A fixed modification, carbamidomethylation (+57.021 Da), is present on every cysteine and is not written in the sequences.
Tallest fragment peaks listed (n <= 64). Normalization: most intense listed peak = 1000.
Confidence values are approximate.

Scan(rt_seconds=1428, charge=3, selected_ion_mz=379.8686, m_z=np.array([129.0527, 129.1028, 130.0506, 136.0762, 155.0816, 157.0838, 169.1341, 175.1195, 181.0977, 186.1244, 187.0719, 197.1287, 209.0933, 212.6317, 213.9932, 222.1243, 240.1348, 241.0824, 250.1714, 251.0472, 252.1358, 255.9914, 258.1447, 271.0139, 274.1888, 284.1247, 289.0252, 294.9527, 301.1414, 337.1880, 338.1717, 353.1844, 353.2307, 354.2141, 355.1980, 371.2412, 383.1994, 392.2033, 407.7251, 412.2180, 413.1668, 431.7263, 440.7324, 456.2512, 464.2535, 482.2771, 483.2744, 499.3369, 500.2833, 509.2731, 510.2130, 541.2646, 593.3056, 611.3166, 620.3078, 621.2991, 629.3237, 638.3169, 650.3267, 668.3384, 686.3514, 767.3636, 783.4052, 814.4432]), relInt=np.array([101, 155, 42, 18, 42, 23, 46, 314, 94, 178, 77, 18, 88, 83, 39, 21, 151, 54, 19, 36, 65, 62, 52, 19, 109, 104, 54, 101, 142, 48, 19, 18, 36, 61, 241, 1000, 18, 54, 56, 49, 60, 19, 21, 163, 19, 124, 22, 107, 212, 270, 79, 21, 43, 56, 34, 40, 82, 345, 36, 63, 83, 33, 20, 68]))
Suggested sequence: KEPPGEEPVR
Confidence: 99%
Modified residues: none; Calculated monoisotopic mass: 1136.5826 Da; Precursor error: +1.2 ppm; Share of listed intensity explained: 69%; From protein: Spindlin interactor and repressor of chromatin-binding protein (SPINDOC, Q9BUA3); Location: 220-229; Measured neutral mass: 1136.584 Da
Identified fragments: int(PG) = 155.0816, int(PV-28) = 169.1341, y1 = 175.1195, y3^2+ = 186.1244, int(GE) = 187.0719, int(PV) = 197.1287, b2-18 = 240.1348, int(PPG) = 252.1358, b2 = 258.1447, y2 = 274.1888, int(PGE) = 284.1247, b3-18 = 337.1880, b3-17 = 338.1717, y3-18 = 353.2307, y3-17 = 354.2141, b3 = 355.1980, y3 = 371.2412, y7-18^2+ = 383.1994, y7^2+ = 392.2033, int(PGEE) = 413.1668, y8-18^2+ = 431.7263, y8^2+ = 440.7324, y4-18 = 482.2771, y4 = 500.2833, b5 = 509.2731, y5-18 = 611.3166, b6-18 = 620.3078, b6-17 = 621.2991, y5 = 629.3237, b6 = 638.3169, y6-18 = 668.3384, y6 = 686.3514, b7 = 767.3636, y7 = 783.4052

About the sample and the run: The sample derives from Homo sapiens. Which fragmentation method? HCD.